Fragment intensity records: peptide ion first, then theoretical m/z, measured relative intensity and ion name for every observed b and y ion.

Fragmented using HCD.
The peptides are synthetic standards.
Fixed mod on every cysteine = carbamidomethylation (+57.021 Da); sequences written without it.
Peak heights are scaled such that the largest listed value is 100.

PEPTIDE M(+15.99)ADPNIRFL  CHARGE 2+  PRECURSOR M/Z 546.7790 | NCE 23
132.10 2 y1
219.08 45 b2
279.17 6 y2
334.11 45 b3
380.23 9 y6^2+
407.70 4 b7^2+
431.16 1 b4
435.27 17 y3
437.74 5 y7^2+
481.23 12 b8^2+
545.20 1 b5
548.36 4 y4
658.29 7 b6
662.40 3 y5
759.45 100 y6
814.39 5 b7
874.48 37 y7
945.52 7 y8
961.46 1 b8

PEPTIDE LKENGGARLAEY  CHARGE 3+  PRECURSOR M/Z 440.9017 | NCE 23
182.08 39 y1
242.19 3 b2
311.12 1 y2
326.18 1 y5^2+
413.73 2 b8^2+
470.27 4 b9^2+
505.79 22 b10^2+
570.31 100 b11^2+
599.31 1 b6
604.31 4 y11^2+
651.35 1 y5
722.38 1 y6
779.40 1 y7

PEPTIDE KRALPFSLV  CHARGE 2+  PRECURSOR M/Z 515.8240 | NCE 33
118.09 19 y1
231.17 46 y2
235.17 1 b4^2+
283.69 5 b5^2+
285.20 3 b2
318.20 14 y3
356.24 2 b3
357.23 15 b6^2+
400.74 71 b7^2+
457.28 46 b8^2+
469.32 41 b4
562.32 8 y5
566.38 5 b5
713.45 47 b6
800.48 100 b7
902.55 2 y8
913.56 32 b8

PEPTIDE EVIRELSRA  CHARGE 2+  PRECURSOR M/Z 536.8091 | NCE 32
229.12 23 b2
246.16 5 y2
333.19 14 y3
342.20 2 b3
366.21 5 y6^2+
414.23 20 b7^2+
422.75 9 y7^2+
446.27 29 y4
472.29 71 y8^2+
492.29 100 b8^2+
498.30 19 b4
575.31 44 y5
627.35 15 b5
740.43 13 b6
827.46 57 b7
844.50 4 y7

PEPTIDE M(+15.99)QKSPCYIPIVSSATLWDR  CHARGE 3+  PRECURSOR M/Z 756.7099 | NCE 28
175.12 13 y1
276.10 4 b2
290.15 4 y2
374.66 10 b6^2+
404.20 5 b3
456.19 35 b7^2+
476.23 8 y3
491.23 7 b4
512.73 17 b8^2+
561.26 10 b9^2+
589.31 8 y4
617.80 7 b10^2+
622.84 32 y11^2+
667.34 3 b11^2+
679.38 3 y12^2+
690.36 17 y5
710.85 3 b12^2+
748.31 11 b6
761.39 15 y6
848.43 23 y7
889.45 2 y15^2+
911.38 33 b7
935.46 59 y8
997.01 5 y17^2+
1024.46 44 b8
1034.53 53 y9
1147.61 8 y10
1244.66 100 y11

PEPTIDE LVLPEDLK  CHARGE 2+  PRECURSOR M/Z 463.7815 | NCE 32
147.11 7 y1
213.16 76 b2
260.20 12 y2
301.16 16 y5^2+
326.24 3 b3
357.71 7 y6^2+
375.22 17 y3
504.27 8 y4
601.32 100 y5
667.37 1 b6
714.40 66 y6
780.45 1 b7
813.47 8 y7

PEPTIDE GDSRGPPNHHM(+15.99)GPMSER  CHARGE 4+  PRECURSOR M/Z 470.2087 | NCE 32
173.06 7 b2
175.12 23 y1
196.10 1 y3^2+
237.11 4 b5^2+
285.64 30 b6^2+
304.16 11 y2
310.15 15 y5^2+
334.16 4 b7^2+
352.50 3 b10^3+
391.19 100 y3
401.51 12 b11^3+
412.18 3 y7^2+
416.19 13 b4
420.52 24 b12^3+
452.87 4 b13^3+
459.71 7 b9^2+
469.21 3 y12^3+
473.21 56 b5
480.70 12 y8^2+
522.23 42 y4
528.24 31 b10^2+
549.23 15 y9^2+
569.26 12 y15^3+
570.26 9 b6
601.76 7 b11^2+
606.26 8 y10^2+
607.60 6 y16^3+
619.29 24 y5
630.27 44 b12^2+
654.78 24 y11^2+
676.31 23 y6
781.36 8 b8
823.34 8 y7
918.42 15 b9
960.40 7 y8

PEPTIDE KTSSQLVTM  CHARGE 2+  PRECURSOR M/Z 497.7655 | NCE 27
150.06 40 y1
230.15 2 b2
251.11 100 y2
266.64 1 b5^2+
317.18 1 b3
323.18 5 b6^2+
350.17 2 y3
372.72 3 b7^2+
404.21 1 b4
423.24 18 b8^2+
463.26 1 y4
532.27 12 b5
591.32 1 y5
645.36 36 b6
678.35 1 y6
744.43 73 b7
845.47 20 b8

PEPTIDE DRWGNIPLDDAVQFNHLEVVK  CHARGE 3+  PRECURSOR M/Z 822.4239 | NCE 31
147.11 27 y1
246.18 17 y2
272.14 4 b2
345.25 7 y3
362.72 2 y6^2+
371.69 2 b6^2+
419.74 3 y7^2+
420.21 11 b7^2+
458.21 2 b3
474.29 9 y4
493.28 5 y8^2+
534.27 2 b9^2+
557.31 7 y9^2+
587.38 8 y5
591.78 6 b10^2+
606.84 8 y10^2+
627.30 12 b11^2+
629.28 20 b5
642.36 5 y11^2+
699.87 2 y12^2+
724.44 9 y6
742.36 100 b6
813.93 2 y14^2+
814.40 3 b14^2+
838.48 19 y7
862.45 9 y15^2+
939.95 8 b16^2+
952.50 9 b8
985.55 26 y8
996.49 7 b17^2+
1061.01 27 b18^2+
1067.53 13 b9
1097.57 13 y19^2+
1110.55 17 b19^2+
1113.61 26 y9
1160.08 4 b20^2+
1182.55 30 b10
1212.67 10 y10
1253.59 30 b11
1283.71 1 y11
1352.66 13 b12
1398.74 2 y12
1480.72 5 b13
1513.76 3 y13
1741.83 2 b15

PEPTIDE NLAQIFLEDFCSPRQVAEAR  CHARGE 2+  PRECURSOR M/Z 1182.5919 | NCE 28
175.12 12 y1
228.13 6 b2
246.16 46 y2
299.17 3 b3
375.20 2 y3
427.23 13 b4
446.24 4 y4
540.31 13 b5
545.30 2 y5
587.29 2 y10^2+
660.83 100 y11^2+
673.36 3 y6
687.38 9 b6
718.34 22 y12^2+
800.47 8 b7
912.94 2 y15^2+
926.52 6 y8
929.51 3 b8
969.48 6 y16^2+
1044.54 17 b9
1069.03 5 y18^2+
1125.57 2 y19^2+
1173.58 35 y10
1320.65 32 y11
1435.67 3 y12

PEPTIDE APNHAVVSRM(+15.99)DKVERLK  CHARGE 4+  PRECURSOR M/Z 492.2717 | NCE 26
147.11 12 y1
169.10 18 b2
210.60 2 b4^2+
246.12 2 b5^2+
260.20 2 y2
283.14 3 b3
295.66 4 b6^2+
322.71 22 y5^2+
386.76 15 y6^2+
416.30 3 y3
420.20 8 b4
441.56 6 b12^3+
459.59 2 y11^3+
466.76 3 b9^2+
474.58 13 b13^3+
491.24 4 b5
516.30 28 y13^3+
545.34 21 y4
561.98 53 y14^3+
590.30 11 b6
597.79 13 b11^2+
600.00 100 y15^3+
607.32 7 b16^3+
632.35 67 y16^3+
639.35 10 y10^2+
644.41 13 y5
661.84 14 b12^2+
688.89 13 y11^2+
738.42 6 y12^2+
773.94 12 y13^2+

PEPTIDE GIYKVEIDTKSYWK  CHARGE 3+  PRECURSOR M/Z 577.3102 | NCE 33
147.11 44 y1
171.11 18 b2
333.19 38 y2
334.18 8 b3
345.69 1 b6^2+
356.19 15 y5^2+
406.72 100 y6^2+
462.27 7 b4
464.23 8 y7^2+
496.26 12 y3
520.77 16 y8^2+
561.34 24 b5
574.32 1 b10^2+
583.29 86 y4
585.30 18 y9^2+
617.84 6 b11^2+
634.83 35 y10^2+
690.38 42 b6
698.88 38 y11^2+
699.37 27 b12^2+
711.38 19 y5
780.41 47 y12^2+
803.47 9 b7
812.43 23 y6
918.49 23 b8
927.46 30 y7
1019.54 3 b9
1040.54 16 y8
1169.58 18 y9
1268.65 18 y10

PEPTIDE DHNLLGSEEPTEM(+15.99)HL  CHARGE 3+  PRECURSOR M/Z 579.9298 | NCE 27
127.05 1 b2^2+
132.10 12 y1
253.09 9 b2
269.16 6 y2
367.14 11 b3
369.18 4 b7^2+
372.17 100 y6^2+
416.20 10 y3
433.70 2 b8^2+
480.22 38 b4
498.23 3 b9^2+
501.22 2 y8^2+
545.24 8 y4
593.30 38 b5
646.29 14 y5
650.33 24 b6
737.36 15 b7
743.34 94 y6
743.35 94 y13^2+
866.40 27 b8
872.38 7 y7
995.44 18 b9

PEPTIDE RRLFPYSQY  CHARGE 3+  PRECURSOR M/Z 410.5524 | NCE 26
182.08 43 y1
287.18 6 b4^2+
310.14 1 y2
335.71 7 b5^2+
417.24 68 b6^2+
460.76 92 b7^2+
524.79 100 b8^2+
573.36 1 b4
833.48 1 b6
920.51 1 b7